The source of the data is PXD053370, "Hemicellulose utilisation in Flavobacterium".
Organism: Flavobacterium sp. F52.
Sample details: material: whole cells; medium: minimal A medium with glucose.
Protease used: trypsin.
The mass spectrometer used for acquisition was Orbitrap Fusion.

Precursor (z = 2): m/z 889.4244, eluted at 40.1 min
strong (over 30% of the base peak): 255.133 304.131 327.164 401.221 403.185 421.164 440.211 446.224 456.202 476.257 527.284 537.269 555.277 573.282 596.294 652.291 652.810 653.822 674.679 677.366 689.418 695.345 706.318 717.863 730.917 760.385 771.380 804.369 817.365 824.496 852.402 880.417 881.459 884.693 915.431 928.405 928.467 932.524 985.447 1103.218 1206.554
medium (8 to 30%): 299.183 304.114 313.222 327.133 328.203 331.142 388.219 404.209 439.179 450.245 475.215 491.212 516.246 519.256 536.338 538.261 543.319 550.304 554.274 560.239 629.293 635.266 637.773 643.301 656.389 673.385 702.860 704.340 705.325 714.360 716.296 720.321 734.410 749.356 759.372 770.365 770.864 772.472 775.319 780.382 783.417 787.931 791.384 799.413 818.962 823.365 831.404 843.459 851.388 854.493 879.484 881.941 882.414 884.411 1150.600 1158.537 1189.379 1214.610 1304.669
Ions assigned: y4 537.269, y5 652.291, y6 780.382, y10(2+) 652.810, y13(2+) 804.369, b6 573.282, b8 851.388, y4-H2O 519.256, y5-NH3 635.266, y14-NH3(2+) 852.402, b4-H2O 327.164, b5-H2O 456.202, b6-H2O 555.277, p-H2O(2+) 880.417, int. SSE 304.114, int. FFKD 538.261, int. MFFK 554.274
Possible peptides: {"GLSSEVMFFKDFQDK": 0.99}
Chemical formula: C81H120N18O25S; Theoretical neutral mass: 1776.8393 Da; Error: -2.8 ppm; Share of listed intensity explained: 25%; Cleavages seen: 7 of 14; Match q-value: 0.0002; Stretches of unproven order: G1-L2, S3-E5, M7-F8, F12-K15